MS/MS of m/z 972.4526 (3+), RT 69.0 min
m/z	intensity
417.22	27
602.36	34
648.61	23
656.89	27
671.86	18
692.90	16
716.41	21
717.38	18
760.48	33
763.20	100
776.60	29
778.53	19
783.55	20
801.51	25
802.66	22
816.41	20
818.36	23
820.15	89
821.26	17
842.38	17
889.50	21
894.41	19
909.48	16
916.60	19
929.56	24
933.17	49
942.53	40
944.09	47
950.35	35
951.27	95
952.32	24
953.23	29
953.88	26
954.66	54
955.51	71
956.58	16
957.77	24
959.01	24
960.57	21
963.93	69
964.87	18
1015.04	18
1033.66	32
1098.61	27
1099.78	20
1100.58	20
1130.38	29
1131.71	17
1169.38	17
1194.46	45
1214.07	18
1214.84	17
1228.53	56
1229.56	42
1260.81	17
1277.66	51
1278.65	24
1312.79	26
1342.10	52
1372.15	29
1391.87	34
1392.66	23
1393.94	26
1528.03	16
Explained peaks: {"648.61": "y6", "763.20": "y13^2+", "776.60": "y7", "820.15": "y14^2+", "889.50": "y8", "950.35": "y16^2+", "1214.07": "y21^2+", "1277.66": "b11", "1278.65": "b11 13C", "1312.79": "y11", "1391.87": "b12"}
Potential peptides:
  NVM[Oxidation]EQVADNLFNPDPYYIQGGDMIR [90%]
Elemental formula: C127H191N33O42S2 | Cleavages seen: 8 of 24 | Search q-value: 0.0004 | Residues the ladder does not order: N1-E4, Q5-N9, L10-F11, P13-D14, P15-Y17, G20-R25

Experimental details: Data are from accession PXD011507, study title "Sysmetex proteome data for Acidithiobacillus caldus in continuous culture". Species of origin: Acidithiobacillus caldus. Cleaved with trypsin. Spectra were recorded on LTQ Orbitrap Elite using CID fragmentation. Expect fragment mass errors of up to 0.5 m/z.